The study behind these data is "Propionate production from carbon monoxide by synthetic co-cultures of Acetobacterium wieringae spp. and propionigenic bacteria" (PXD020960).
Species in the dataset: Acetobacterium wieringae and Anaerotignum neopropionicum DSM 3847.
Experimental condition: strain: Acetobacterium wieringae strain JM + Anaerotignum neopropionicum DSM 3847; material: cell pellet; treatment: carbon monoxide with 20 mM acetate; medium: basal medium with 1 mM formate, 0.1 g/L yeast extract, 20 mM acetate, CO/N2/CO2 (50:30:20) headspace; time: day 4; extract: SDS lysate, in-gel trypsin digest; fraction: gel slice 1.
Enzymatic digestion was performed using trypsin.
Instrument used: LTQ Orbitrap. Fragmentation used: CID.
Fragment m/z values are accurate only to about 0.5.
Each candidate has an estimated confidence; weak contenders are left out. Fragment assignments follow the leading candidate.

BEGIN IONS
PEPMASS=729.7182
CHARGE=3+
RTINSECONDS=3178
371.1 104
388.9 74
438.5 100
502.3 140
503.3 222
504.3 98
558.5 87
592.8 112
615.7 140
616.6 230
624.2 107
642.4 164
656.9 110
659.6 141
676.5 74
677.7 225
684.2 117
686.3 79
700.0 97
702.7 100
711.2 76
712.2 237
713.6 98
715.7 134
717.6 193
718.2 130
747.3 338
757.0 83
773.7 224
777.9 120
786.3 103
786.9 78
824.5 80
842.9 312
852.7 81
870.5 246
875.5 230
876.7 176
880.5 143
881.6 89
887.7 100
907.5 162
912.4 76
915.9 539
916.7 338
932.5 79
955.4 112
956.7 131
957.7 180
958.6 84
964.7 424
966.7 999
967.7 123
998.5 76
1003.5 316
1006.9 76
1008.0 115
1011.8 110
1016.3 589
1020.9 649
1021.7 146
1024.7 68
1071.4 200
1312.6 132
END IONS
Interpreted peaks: y4 503.3, y6 +MI 747.3, y7 +Q 875.5, y7^2 438.5, y8 +Q 1003.5, y8^2 502.3, y11^2 +SNL 659.6, y13^2 +DL 773.7, y15^2 +DI 887.7, y16^2 +G 915.9, y17^2 +T 966.7, y18^2 +V 1016.3, b7 642.4, b9 +DL 870.5, b11 +SN 1071.4, b12^2 +L 592.8, b13 +Q 1312.6, b13^2 656.9, b15^2 +QM 786.3, b16^2 +I 842.9, b18^2 +NE 964.7, b19^2 +I 1020.9, y18-H2O^2 1006.9, y17-H2O^2 or b10 957.7, y4 iso1 504.3
Ranked matches:
  GVVTGDIDLSNLQQMINEIK (confidence 0.99)
Monoisotopic mass: 2186.1253 Da; Bonds covered: 14 of 19; Precursor neutral mass: 2186.133 Da